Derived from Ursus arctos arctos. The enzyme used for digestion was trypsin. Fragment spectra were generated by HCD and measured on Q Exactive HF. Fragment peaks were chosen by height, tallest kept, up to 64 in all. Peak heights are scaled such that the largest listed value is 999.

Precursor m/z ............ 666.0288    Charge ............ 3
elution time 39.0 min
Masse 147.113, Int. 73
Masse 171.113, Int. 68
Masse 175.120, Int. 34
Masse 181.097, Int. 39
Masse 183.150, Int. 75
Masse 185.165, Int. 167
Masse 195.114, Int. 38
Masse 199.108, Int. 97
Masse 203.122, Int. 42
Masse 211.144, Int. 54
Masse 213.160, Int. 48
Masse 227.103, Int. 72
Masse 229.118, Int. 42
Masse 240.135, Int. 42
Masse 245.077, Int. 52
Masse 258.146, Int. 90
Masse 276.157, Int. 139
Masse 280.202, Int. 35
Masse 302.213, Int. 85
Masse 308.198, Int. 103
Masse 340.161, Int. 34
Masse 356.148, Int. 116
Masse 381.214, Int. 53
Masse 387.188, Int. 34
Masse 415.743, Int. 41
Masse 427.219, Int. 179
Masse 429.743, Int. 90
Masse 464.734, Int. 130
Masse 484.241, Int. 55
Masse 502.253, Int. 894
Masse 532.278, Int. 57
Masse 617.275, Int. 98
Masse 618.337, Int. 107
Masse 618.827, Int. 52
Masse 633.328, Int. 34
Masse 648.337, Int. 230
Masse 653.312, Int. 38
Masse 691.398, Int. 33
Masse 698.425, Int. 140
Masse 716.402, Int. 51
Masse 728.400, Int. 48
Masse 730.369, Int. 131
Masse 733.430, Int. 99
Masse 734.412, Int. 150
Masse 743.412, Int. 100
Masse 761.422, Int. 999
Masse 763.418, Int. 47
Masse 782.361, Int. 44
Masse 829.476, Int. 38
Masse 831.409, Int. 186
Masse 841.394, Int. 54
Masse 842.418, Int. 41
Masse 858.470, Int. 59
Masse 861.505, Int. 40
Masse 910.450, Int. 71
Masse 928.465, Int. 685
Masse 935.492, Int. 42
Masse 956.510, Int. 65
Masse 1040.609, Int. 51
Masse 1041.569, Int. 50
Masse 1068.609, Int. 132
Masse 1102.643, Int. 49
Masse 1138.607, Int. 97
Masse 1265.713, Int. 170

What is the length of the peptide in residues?
A total of 18 residues.

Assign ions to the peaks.
147.113 y1, 171.113 int PT-CO, 181.097 int PT-H2O, 183.150 int LP-CO, 195.114 int PP, 199.108 int PT, 211.144 int LP, 227.103 int PE, 229.118 int LD, 258.146 y2-H2O, 276.157 y2, 308.198 int LPP, 356.148 int PEE, 381.214 b7(2+), 387.188 y3-H2O, 427.219 b4-NH3, 429.743 b8(2+), 464.734 y8(2+), 484.241 b5-NH3, 502.253 y4, 617.275 y5, 618.337 y11(2+), 648.337 b6, 653.312 int PTLDPE, 730.369 y6, 733.430 a7, 743.412 b7-H2O, 761.422 b7, 831.409 y7, 858.470 b8, 910.450 y8-H2O, 928.465 y8, 1068.609 b10, 1138.607 y10

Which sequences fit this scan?
KTDVGFLPPLPTLDPEEK (99%)

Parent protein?
Afamin (AFM, A0A452RML3, Ursus americanus), residues 130 to 147 (shared; other genes: 1).

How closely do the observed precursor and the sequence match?
The calculated m/z comes out at 666.0261, for an error of +4.1 ppm.

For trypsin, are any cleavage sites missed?
The sequence shows 1: after K1.

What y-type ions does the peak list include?
y1, y2, y4, y5, y6, y7, y8, y10 and y11.